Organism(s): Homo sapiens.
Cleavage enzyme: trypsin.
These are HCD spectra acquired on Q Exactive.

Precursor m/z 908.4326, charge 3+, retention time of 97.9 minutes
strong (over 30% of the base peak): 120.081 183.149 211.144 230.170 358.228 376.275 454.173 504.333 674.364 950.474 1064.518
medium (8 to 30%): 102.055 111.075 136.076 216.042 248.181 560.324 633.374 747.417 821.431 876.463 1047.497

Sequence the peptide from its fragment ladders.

The precursor ion at m/z 908.4326 carries charge 3+, so its neutral mass is 2722.276 Da.

The y-ion series, read from the C-terminus, with a start of 19.018 (water plus a proton):
y1 376.275: +357.257 = K(+229.16)
y2 504.333: +128.058 = Q
y3 633.374: +129.041 = E
y4 747.417: +114.043 = N
y5 876.463: +129.046 = E
MH+ exceeds the last y ion by 1846.82, corresponding to an open gap

b fragments, read from the N-terminus, starting with one proton (1.007):
b1 358.228: +357.221 = Q with the terminal +229.16
b3 560.324: +202.096 = a gap (could be A + M, or T + T, in either order)
b4 674.364: +114.040 = N
b5 821.431: +147.067 = F
b6 950.474: +129.043 = E
b7 1064.518: +114.044 = N

Given the precursor mass, the b ion at 1064.518 and the y ion at 876.463 break bonds that are 783.31 apart: an open gap

From these steps alone: [+229.1629]-Q<202.096>NFEN<783.31>ENEQK[+229.1629].

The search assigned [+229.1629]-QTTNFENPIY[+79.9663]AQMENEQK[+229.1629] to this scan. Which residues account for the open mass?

TT weighs 202.095, for the gap of 202.096.
PIY[+79.9663]AQM weighs 783.303, for the gap of 783.31.
The peptide's calculated mass is 2722.272 Da.

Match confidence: very strong
Fragment ions: 102.055 -> Imm-E | 120.081 -> Imm-F | 136.076 -> Imm-Y | 183.149 -> internal PI-CO | 211.144 -> internal PI | 216.042 -> Imm-Y(ph) | 230.170 -> intact tag | 358.228 -> b1+ | 376.275 -> y1+ | 454.173 -> internal PIY[+79.9663] | 504.333 -> y2+ | 560.324 -> b3+ | 633.374 -> y3+ | 674.364 -> b4+ | 747.417 -> y4+ | 821.431 -> b5+ | 876.463 -> y5+ | 950.474 -> b6+ | 1047.497 -> b7-NH3+ | 1064.518 -> b7+